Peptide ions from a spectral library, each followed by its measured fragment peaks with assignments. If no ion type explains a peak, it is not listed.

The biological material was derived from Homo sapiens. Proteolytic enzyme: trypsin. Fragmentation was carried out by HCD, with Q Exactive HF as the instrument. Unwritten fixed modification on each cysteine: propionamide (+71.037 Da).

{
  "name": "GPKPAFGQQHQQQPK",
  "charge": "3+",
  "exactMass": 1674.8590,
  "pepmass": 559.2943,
  "msms": {"127.087": [77, "a2"], "129.102": [100, "y1-H2O"], "130.087": [8, "y1-NH3"], "141.103": [9, "int(PA-CO)"], "147.113": [24, "y1"], "155.082": [52, "b2"], "169.097": [15, "int(PA)"], "226.155": [37, "y2-H2O"], "244.166": [64, "y2"], "265.166": [13, "b3-H2O"], "283.177": [19, "b3"], "531.265": [8, "y9-NH3^2+"], "539.772": [12, "y9^2+"], "611.313": [8, "y5-NH3"], "613.309": [20, "y10^2+"], "628.342": [12, "y5"], "648.826": [13, "y11^2+"], "652.830": [7, "b12^2+"], "688.837": [24, "y12-NH3^2+"], "697.352": [98, "y12^2+"], "716.860": [8, "b13^2+"], "761.402": [15, "y13^2+"], "765.402": [21, "y6"], "766.387": [14, "b8-NH3"], "911.480": [8, "b9"]}
}
Assignment confidence: 99%

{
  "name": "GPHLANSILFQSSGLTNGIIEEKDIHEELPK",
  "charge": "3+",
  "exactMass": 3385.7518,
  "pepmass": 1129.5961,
  "msms": {"244.166": [88, "y2"], "251.151": [27, "int(HL)"], "274.130": [45, "b3-H2O"], "292.141": [75, "b3"], "357.250": [22, "y3"], "377.232": [35, "a4"], "405.225": [64, "b4"], "476.263": [47, "b5"], "590.307": [31, "b6"], "677.336": [32, "b7"], "752.392": [45, "y6"], "772.410": [32, "b8-H2O"], "773.399": [20, "b8-NH3"], "790.423": [49, "b8"], "865.471": [45, "y7"], "882.454": [27, "y15^2+"], "903.508": [66, "b9"], "980.508": [38, "y8"], "1050.574": [45, "b10"], "1078.236": [31, "y29^3+"], "1105.072": [23, "y20^2+"], "1108.600": [33, "y9"], "1123.911": [40, "p-NH3^3+"], "1169.099": [25, "y21^2+"], "1178.630": [41, "b11"], "1237.642": [55, "y10"], "1242.643": [38, "y22^2+"], "1299.180": [44, "y23^2+"], "1366.689": [73, "y11"], "1456.257": [33, "y26^2+"], "1479.775": [100, "y12"], "1491.775": [67, "y27^2+"], "1522.803": [23, "b15"], "1548.326": [22, "y28^2+"], "1649.872": [29, "y14"], "1864.976": [31, "y16"]}
}
Assignment confidence: 99%

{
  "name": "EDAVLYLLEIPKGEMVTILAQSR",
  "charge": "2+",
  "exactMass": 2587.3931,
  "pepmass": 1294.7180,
  "msms": {"316.115": [5, "b3"], "415.183": [7, "b4"], "528.267": [7, "b5"], "574.335": [3, "y5"], "673.316": [4, "b6-H2O"], "691.329": [11, "b6"], "715.394": [4, "y13^2+"], "786.410": [3, "b7-H2O"], "788.466": [4, "y7"], "804.412": [12, "b7"], "917.498": [8, "b8"], "1018.565": [5, "y9"], "1046.545": [12, "b9"], "1159.635": [3, "b10"], "1204.636": [9, "y11"], "1285.689": [7, "p-H2O^2+"], "1332.729": [3, "y12"], "1429.787": [100, "y13"], "1542.874": [20, "y14"], "1671.915": [19, "y15"], "1785.001": [16, "y16"], "1898.100": [9, "y17"], "2061.150": [7, "y18"]}
}
Assignment confidence: 90%

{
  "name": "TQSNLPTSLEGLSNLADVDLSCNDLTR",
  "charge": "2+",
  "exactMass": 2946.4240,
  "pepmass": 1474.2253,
  "msms": {"202.082": [10, "int(SN)"], "230.113": [23, "b2"], "276.167": [10, "y2"], "315.167": [10, "int(SNL)"], "317.146": [6, "b3"], "389.251": [23, "y3"], "413.177": [16, "b4-H2O"], "431.187": [18, "b4"], "504.279": [9, "y4"], "516.278": [17, "a5"], "526.263": [15, "b5-H2O"], "527.248": [16, "b5-NH3"], "528.265": [19, "int(PTSLE)"], "544.272": [51, "b5"], "585.288": [7, "int(PTSLEG)"], "618.321": [13, "y5"], "792.367": [27, "y6"], "829.403": [7, "b8"], "879.398": [63, "y7"], "924.481": [7, "b9-H2O"], "942.490": [8, "b9"], "992.483": [72, "y8"], "1071.530": [11, "b10"], "1107.510": [83, "y9"], "1193.586": [8, "y22-H2O^2+"], "1202.594": [25, "y22^2+"], "1206.580": [66, "y10"], "1223.628": [7, "b12-H2O"], "1241.636": [12, "b12"], "1321.607": [65, "y11"], "1392.644": [79, "y12"], "1442.708": [7, "b14"], "1465.715": [7, "p-NH3^2+"], "1505.729": [33, "y13"], "1555.795": [7, "b15"], "1619.771": [38, "y14"], "1689.789": [7, "y15-NH3"], "1706.807": [100, "y15"], "1819.901": [19, "y16"], "1859.888": [9, "y17-NH3"], "1876.921": [84, "y17"], "1987.958": [12, "y18-H2O"], "2005.959": [57, "y18"], "2119.050": [22, "y19"], "2206.083": [26, "y20"], "2386.181": [11, "y22-H2O"], "2387.174": [17, "y22-H2O isotope"]}
}
Assignment confidence: 99%